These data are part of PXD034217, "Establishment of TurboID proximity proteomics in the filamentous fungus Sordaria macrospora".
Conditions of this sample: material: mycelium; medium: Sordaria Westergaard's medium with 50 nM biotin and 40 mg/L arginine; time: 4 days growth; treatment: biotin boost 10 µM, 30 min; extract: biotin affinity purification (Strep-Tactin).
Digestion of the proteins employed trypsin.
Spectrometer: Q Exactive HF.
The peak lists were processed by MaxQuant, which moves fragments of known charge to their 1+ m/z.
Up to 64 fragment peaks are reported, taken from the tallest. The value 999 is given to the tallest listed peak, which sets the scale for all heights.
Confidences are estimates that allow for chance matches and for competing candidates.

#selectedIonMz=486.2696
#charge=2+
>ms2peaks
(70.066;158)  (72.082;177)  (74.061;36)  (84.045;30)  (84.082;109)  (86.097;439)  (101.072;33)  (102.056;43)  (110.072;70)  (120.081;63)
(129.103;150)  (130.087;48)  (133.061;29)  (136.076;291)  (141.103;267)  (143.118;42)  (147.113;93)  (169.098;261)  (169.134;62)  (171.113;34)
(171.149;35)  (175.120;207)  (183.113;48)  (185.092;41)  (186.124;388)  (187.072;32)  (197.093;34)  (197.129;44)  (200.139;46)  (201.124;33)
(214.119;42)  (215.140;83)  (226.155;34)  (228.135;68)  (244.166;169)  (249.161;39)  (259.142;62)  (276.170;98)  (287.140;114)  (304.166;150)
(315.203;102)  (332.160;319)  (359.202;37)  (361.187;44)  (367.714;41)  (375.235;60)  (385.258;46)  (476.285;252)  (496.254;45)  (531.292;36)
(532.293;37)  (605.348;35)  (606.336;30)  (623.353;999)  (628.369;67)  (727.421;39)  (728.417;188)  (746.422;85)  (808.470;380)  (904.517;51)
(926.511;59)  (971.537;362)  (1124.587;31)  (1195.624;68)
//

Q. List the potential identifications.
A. YK(+57.02)FTVTR
Confidence in the match: highly likely
Competing matches: n/a

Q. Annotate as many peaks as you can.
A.
72.082	immonium V
74.061	immonium T
120.081	immonium F
136.076	immonium Y
175.120	y1
259.142	y2-NH3
276.170	y2
332.160	b2-NH3
375.235	y3
476.285	y4
496.254	b3
605.348	y5-H2O
623.353	y5
808.470	y6
971.537	prec

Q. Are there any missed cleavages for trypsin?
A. Missed sites: 0.